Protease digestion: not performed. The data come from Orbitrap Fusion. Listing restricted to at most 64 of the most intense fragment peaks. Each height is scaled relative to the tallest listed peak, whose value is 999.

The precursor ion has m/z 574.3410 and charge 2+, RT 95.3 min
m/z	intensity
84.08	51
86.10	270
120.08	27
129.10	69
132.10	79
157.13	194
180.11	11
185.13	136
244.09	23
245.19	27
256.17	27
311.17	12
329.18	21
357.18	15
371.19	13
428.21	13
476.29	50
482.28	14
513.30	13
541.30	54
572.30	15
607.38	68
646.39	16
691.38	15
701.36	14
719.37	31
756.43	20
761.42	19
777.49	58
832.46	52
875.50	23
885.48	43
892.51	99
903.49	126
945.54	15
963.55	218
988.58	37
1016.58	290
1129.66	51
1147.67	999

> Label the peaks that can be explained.
- prec, 1147.67
- b10, 1016.58
- imm(L/I), 86.10
- y9, 963.55
- a2, 157.13
- b2, 185.13
- b9, 903.49
- y8, 892.51
- y1, 132.10
- y5, 607.38
- y7, 777.49
- b6, 541.30
- imm(K-NH3), 84.08
- int. IKSF, 476.29
- b9-H2O, 885.48
- a10, 988.58
- imm(F), 120.08
- b3, 256.17
- y2, 245.19
- a9, 875.50
- int. ADG, 244.09
- b8, 756.43
- y9-H2O, 945.54
- int. LADG, 357.18
- y9++, 482.28
- a6, 513.30
- b4, 371.19
- b5, 428.21

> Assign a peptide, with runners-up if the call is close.
ALADGIKSFLL
Conf.: 0.99
Other possibilities: none found

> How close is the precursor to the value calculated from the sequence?
That is an error of +2.3 ppm, since the calculated m/z is 574.3397.

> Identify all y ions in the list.
y1, y2, y5, y7, y8 and y9.

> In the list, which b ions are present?
b2, b3, b4, b5, b6, b8, b9 and b10.

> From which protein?
Phosphatidylinositol 3-kinase regulatory subunit beta (PIK3R2, O00459), residues 169 to 179.